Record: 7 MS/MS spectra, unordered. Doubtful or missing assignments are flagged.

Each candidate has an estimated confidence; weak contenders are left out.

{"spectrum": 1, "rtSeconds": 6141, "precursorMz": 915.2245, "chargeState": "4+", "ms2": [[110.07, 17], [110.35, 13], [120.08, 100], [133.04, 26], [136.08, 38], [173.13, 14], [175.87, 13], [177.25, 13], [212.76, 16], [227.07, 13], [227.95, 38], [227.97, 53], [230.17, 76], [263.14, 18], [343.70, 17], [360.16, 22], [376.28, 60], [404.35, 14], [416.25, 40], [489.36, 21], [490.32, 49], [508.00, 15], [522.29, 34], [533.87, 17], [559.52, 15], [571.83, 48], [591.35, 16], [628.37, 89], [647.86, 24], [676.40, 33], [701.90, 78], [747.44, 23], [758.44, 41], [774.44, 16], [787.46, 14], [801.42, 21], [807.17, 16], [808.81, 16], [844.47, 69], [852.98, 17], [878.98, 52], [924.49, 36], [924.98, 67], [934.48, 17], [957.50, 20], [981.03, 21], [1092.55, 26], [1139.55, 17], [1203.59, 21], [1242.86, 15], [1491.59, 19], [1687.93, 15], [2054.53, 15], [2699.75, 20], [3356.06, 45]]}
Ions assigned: y1+ +K[TMT6plex] at 376.28, y2+ +N at 490.32, y3+ +W at 676.40, y4+ +A at 747.44, y7+ +DTE at 1092.55, b3++ +[TMT6plex]-EK[TMT6plex]D at 416.25, b5++ +PD at 522.29, b6++ +V at 571.83, b7++ +I at 628.37, b8++ +F at 701.90, b9++ +L at 758.44, b11+ +GD at 1687.93, b11++ at 844.47, b12++ +C[Carbamidomethyl] at 924.49, b13++ +I at 981.03, y8-NH3+ at 1203.59, imm. F at 120.08, imm. C(cam) at 133.04, intact tag at 230.17, b12++ 13C at 924.98
Best candidate: [TMT6plex]-EK[TMT6plex]DPDVIFLGDC[Carbamidomethyl]IFETVQDTEAWNK[TMT6plex] isolated at M+1, probability 0.98
Share of listed intensity explained: 57%; Backbone bonds with an ion: 14 of 24; Observed mass: 3656.869 Da (M+1 peak)

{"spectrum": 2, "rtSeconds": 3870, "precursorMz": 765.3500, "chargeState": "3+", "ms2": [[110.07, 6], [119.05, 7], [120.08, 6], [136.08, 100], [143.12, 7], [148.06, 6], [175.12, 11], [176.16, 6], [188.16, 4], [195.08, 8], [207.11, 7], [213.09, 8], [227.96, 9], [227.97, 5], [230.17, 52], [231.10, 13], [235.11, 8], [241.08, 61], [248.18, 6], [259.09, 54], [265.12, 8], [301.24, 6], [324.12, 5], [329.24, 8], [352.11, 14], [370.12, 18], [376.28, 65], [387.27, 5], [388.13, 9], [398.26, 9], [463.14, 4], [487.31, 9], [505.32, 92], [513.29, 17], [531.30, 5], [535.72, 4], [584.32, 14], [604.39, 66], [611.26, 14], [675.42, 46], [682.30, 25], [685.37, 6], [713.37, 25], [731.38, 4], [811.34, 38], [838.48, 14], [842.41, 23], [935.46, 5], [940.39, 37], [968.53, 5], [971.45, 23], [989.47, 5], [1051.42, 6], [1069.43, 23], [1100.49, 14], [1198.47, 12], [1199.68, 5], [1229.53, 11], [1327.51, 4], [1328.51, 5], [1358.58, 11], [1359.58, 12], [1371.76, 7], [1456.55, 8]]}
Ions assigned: y1+ +K[TMT6plex] at 376.28, y2+ +E at 505.32, y3+ +V at 604.39, y4+ +A at 675.42, y5+ +Y at 838.48, b1+ +[TMT6plex]-V at 329.24, b3+ +S[Phospho]D at 611.26, b4+ +A at 682.30, b5+ +E at 811.34, b6+ +E at 940.39, b7+ +E at 1069.43, b8+ +E at 1198.47, b9+ +E at 1327.51, b10+ +E at 1456.55, y2-H2O+ at 487.31, b2-H3PO4+ at 398.26, b3-H3PO4+ at 513.29, b4-H3PO4+ at 584.32, b5-H3PO4+ at 713.37, b7-H3PO4+ at 971.45, b7-H2O+ at 1051.42, b8-H3PO4+ at 1100.49, b9-H3PO4+ at 1229.53, b10-H3PO4+ at 1358.58, a1+ at 301.24, internal YA-CO at 207.11, internal EE-CO at 231.10, internal YA at 235.11, internal EE-H2O at 241.08, internal EE at 259.09, internal EEE-H2O at 370.12, internal EEE at 388.13, imm. Y at 136.08, intact tag at 230.17, b9+ 13C at 1328.51, b10-H3PO4+ 13C at 1359.58
Best candidate: [TMT6plex]-VS[Phospho]DAEEEEEEYAVEK[TMT6plex], probability 0.95
Share of listed intensity explained: 83%; Backbone bonds with an ion: 13 of 14; Observed mass: 2293.028 Da

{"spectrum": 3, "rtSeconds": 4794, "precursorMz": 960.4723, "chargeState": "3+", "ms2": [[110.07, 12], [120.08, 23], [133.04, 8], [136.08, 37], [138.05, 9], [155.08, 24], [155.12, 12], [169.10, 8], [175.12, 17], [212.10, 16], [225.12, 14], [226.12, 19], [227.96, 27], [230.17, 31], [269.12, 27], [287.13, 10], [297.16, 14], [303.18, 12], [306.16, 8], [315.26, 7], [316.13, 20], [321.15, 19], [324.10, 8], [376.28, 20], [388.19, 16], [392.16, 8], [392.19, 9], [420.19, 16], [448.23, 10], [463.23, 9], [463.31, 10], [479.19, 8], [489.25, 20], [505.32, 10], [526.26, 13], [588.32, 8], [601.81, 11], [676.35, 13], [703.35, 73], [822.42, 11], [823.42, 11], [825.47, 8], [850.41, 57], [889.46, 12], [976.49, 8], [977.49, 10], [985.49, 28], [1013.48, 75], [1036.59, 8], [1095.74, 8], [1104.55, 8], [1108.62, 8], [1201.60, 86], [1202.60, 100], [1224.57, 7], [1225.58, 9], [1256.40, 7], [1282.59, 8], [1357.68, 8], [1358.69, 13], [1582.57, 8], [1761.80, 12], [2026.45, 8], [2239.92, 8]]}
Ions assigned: y1+ +R at 175.12, y2+ +M at 306.16, y4+ +AA at 448.23, y6+ +VE at 676.35, y8+ +NV at 889.46, y9+ +S at 976.49, y11+ +GA at 1104.55, y12+ +P at 1201.60, y14+ +GV at 1357.68, b3+ +[TMT6plex]-SGD at 489.25, b4+ +V at 588.32, b5+ +D at 703.35, b6+ +F at 850.41, b7+ +Y at 1013.48, b9+ +PN at 1224.57, a6+ at 822.42, a7+ at 985.49, internal GP at 155.08, internal PA at 169.10, internal PN at 212.10, internal GPA at 226.12, internal PNG at 269.12, internal GPAA at 297.16, internal PGASNV at 526.26, imm. F at 120.08, imm. Y at 136.08, intact tag at 230.17, a6+ 13C at 823.42, y9+ 13C at 977.49, y12+ 13C at 1202.60, b9+ 13C at 1225.58, y14+ 13C at 1358.69
Best candidate: [TMT6plex]-SGDVDFYPNGPAAGVPGASNVVEAAMR isolated at M+2, probability 0.60 or [TMT6plex]-SGDVDFYPN[Deamidated]GPAAGVPGASNVVEAAMR isolated at M+1, probability 0.40
Deamidation and a 13C precursor both add about 1 Da.
Observed mass: 2878.395 Da (M+2 peak)

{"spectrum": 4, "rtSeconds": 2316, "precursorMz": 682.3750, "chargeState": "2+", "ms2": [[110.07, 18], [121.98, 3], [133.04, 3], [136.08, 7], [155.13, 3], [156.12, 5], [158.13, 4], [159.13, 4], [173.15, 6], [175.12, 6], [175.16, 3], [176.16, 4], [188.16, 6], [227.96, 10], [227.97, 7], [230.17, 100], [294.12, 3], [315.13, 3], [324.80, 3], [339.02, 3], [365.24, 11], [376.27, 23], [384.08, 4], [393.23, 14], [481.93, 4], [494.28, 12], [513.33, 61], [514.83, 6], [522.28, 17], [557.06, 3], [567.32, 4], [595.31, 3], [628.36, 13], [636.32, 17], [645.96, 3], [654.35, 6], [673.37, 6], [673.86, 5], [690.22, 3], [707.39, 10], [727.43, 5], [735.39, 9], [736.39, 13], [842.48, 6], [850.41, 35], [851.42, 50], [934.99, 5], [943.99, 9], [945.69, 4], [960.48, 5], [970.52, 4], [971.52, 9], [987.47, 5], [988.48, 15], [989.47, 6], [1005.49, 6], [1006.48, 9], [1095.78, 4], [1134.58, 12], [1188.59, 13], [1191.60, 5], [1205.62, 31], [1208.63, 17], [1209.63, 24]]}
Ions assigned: y1+ +K[TMT6plex] at 376.27, y2+ +H at 513.33, y3+ +D at 628.36, y4+ +V at 727.43, y6+ +EN at 970.52, b1+ +[TMT6plex]-Y at 393.23, b2+ +E at 522.28, b3+ +N at 636.32, b4+ +V at 735.39, b5+ +D at 850.41, b6+ +H at 987.47, a1+ at 365.24, a2+ at 494.28, a4+ at 707.39, imm. H at 110.07, imm. Y at 136.08, intact tag at 230.17, b4+ 13C at 736.39, b5+ 13C at 851.42, y6+ 13C at 971.52, b6+ 13C at 988.48
Best candidate: [TMT6plex]-YENVDHK[TMT6plex] isolated at M+1, probability 0.99
Share of listed intensity explained: 61%; Backbone bonds with an ion: 6 of 6; Observed mass: 1362.735 Da (M+1 peak)

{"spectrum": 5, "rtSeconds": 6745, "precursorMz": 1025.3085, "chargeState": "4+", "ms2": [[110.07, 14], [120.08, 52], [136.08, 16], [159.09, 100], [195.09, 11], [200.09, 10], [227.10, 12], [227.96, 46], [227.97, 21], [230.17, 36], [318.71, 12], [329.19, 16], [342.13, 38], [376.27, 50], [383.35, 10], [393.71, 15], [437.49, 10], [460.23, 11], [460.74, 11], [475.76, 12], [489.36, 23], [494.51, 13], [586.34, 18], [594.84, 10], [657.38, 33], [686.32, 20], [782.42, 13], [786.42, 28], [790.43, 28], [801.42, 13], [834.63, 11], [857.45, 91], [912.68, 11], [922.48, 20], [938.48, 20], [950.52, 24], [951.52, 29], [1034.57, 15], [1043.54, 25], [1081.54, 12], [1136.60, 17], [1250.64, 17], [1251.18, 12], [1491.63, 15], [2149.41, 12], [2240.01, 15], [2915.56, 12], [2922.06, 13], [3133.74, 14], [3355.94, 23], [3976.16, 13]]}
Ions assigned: y1+ +K[TMT6plex] at 376.27, y2+ +I at 489.36, y8++ at 594.84, b4+ at 586.34, b5+ +A at 657.38, b6+ +E at 786.42, b7+ +A at 857.45, b8+ +W at 1043.54, y12-NH3++ at 790.43, internal GH at 195.09, internal EP at 227.10, imm. H at 110.07, imm. Y at 136.08, imm. W at 159.09, intact tag at 230.17
Best candidate: [TMT6plex]-DAAVAEAWLIAQEPYLLSSELGHTIDEVENLIK[TMT6plex] isolated at M+2, probability 0.90
Share of listed intensity explained: 44%; Backbone bonds with an ion: 8 of 32; Observed mass: 4097.205 Da (M+2 peak)

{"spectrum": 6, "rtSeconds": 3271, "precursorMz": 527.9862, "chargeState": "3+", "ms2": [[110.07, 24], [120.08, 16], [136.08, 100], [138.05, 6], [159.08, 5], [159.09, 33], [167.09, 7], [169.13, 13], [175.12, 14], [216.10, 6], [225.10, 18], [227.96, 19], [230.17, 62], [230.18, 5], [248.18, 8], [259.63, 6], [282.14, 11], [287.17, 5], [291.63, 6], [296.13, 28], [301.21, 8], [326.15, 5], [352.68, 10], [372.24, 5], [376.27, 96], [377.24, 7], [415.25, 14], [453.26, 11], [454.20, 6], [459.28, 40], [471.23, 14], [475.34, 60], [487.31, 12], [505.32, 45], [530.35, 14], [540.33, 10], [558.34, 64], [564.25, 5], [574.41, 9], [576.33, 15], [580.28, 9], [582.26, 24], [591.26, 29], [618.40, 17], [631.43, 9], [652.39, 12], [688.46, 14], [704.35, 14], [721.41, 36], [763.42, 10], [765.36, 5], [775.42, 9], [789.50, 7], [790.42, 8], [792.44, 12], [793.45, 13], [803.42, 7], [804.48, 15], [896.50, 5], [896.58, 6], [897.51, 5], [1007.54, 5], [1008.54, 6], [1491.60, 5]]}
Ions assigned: y1+ +K[TMT6plex] at 376.27, y2+ +V at 475.34, y3+ +V at 574.41, y4+ +G at 631.43, y5+ +G at 688.46, y6+ +T at 789.50, b1+ +[TMT6plex]-A at 301.21, b2+ +A at 372.24, b3+ +S at 459.28, b4+ +V at 558.34, b5+ +Y at 721.41, b6+ +A at 792.44, b9+ +TGG at 1007.54, b4-H2O+ at 540.33, a4+ at 530.35, internal AS at 159.08, internal TGG at 216.10, imm. Y at 136.08, intact tag at 230.17, b6+ 13C at 793.45, b9+ 13C at 1008.54
Best candidate: [TMT6plex]-AASVYATGGVVK[TMT6plex] isolated at M+1, probability 0.99
Share of listed intensity explained: 52%; Backbone bonds with an ion: 11 of 11; Observed mass: 1580.937 Da (M+1 peak)

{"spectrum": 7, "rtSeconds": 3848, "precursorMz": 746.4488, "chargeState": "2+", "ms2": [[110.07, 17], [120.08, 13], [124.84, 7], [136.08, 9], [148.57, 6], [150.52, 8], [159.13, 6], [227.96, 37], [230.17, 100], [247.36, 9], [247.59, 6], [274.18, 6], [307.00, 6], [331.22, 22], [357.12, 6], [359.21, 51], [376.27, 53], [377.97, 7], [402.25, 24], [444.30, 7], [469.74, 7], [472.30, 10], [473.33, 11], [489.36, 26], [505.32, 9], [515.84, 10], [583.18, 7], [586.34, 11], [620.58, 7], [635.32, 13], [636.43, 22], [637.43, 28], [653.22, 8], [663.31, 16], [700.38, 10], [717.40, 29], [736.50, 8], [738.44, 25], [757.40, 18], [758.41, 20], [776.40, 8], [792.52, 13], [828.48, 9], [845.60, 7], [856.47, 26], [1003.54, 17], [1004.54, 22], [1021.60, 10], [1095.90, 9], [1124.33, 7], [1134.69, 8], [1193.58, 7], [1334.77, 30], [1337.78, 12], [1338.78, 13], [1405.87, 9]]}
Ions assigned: y1+ +K[TMT6plex] at 376.27, y2+ +I at 489.36, y3+ +F at 636.43, y5+ +GV at 792.52, b1+ +[TMT6plex]-Q[Deamidated] at 359.21, b2+ +I at 472.30, b3+ +N at 586.34, b4+ +N at 700.38, b5+ +G at 757.40, b6+ +V at 856.47, b7+ +F at 1003.54, a1+ at 331.22, a2+ at 444.30, a6+ at 828.48, imm. F at 120.08, intact tag at 230.17
Best candidate: [TMT6plex]-Q[Deamidated]INNGVFIK[TMT6plex], probability 0.99
Share of listed intensity explained: 45%; Backbone bonds with an ion: 8 of 8; Observed mass: 1490.883 Da

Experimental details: The biological source of the sample is Drosophila melanogaster. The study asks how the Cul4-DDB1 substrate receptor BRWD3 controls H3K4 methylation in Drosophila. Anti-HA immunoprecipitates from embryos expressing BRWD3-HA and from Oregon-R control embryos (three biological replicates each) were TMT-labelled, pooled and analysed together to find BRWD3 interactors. The sample: material: embryos; time: 18-24 h after egg laying; extract: anti-HA immunoprecipitation; mixed conditions: BRWD3-HA IP and Oregon-R control IP, 3 replicates each. Protein digestion was performed with trypsin. The fragmentation method was HCD, and the measurements were made on Orbitrap Fusion.